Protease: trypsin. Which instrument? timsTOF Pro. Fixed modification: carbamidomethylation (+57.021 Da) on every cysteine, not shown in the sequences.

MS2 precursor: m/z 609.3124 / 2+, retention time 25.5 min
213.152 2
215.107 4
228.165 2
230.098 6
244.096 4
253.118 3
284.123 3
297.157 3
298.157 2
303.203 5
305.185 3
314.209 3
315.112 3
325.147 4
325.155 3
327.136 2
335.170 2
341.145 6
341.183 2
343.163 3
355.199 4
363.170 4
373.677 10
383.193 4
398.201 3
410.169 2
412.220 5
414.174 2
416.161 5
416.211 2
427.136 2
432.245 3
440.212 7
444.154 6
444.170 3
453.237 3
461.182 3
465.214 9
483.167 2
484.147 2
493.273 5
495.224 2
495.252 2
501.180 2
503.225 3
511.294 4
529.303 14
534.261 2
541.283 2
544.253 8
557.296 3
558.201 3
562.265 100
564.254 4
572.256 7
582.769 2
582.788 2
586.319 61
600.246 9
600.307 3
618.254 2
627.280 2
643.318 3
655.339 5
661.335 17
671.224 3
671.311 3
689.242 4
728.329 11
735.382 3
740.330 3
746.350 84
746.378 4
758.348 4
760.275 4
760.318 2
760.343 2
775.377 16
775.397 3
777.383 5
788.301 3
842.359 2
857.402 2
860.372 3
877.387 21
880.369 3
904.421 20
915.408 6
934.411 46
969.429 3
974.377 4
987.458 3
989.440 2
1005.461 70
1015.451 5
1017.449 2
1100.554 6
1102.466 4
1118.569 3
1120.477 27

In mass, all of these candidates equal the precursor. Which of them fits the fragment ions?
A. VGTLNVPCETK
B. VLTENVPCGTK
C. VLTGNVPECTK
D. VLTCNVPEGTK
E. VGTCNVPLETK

Option B, VLTENVPCGTK. b and y ions that find a matching peak: 1 for A, 10 for B, 4 for C, 5 for D and 2 for E.

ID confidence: 99%
Peak assignments: 305.19 y3 | 314.21 b3 | 315.11 int. PCG | 416.16 int. PCGT | 440.21 int. ENVP | 465.21 y4 | 544.25 y5-18 | 557.30 b5 | 562.27 y5 | 600.31 precursor-18^2+ | 643.32 y6-18 | 661.34 y6 | 758.35 y7-17 | 775.38 y7 | 904.42 y8 | 987.46 y9-18 | 1005.46 y9 | 1100.55 y10-18 | 1118.57 y10
Likely interfering peptide: VDAGMCGPEGVK/2 at m/z 610.28, with 303.20 y3 | 343.16 b4 | 432.25 y4 | 529.30 y5 | 586.32 y6 | 746.35 y7 | 877.39 y8 | 934.41 y9 | 974.38 b10 | 1120.48 y11